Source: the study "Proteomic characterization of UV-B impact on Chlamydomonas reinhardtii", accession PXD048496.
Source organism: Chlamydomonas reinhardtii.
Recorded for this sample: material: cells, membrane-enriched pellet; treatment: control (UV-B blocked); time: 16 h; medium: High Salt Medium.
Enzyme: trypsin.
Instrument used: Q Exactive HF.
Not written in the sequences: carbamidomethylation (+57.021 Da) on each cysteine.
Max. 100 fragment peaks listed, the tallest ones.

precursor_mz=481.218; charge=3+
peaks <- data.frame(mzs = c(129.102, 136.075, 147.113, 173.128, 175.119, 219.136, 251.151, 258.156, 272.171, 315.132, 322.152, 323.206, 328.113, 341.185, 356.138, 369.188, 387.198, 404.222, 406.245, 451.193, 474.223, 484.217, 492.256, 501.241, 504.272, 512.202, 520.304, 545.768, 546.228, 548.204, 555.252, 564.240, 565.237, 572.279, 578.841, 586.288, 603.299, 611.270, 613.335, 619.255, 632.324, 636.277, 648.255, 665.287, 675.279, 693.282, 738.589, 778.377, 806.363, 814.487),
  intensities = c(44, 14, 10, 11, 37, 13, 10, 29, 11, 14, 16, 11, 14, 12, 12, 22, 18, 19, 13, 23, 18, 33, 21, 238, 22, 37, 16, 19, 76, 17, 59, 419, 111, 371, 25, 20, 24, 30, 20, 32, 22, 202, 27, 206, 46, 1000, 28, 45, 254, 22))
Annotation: {"175.119": "y1", "322.152": "y2", "451.193": "y3", "565.237": "y4", "636.277": "y5", "564.240": "b4", "693.282": "b5", "806.363": "b6", "387.198": "y3-64", "501.241": "y4-64", "548.204": "y4-17", "572.279": "y5-64", "619.255": "y5-17", "546.228": "b4-18", "675.279": "b5-18", "258.156": "a2", "665.287": "a5", "136.075": "imm Y"}
Sequence: ERYDEIANEM[+15.9949]R
Probability correct: 99%
Modifications: oxidation on M10; Monoisotopic mass: 1440.6303 Da; Intensity explained: 82%; Cleavages seen: 7 of 10; Residues whose order the peaks leave open: E1-D4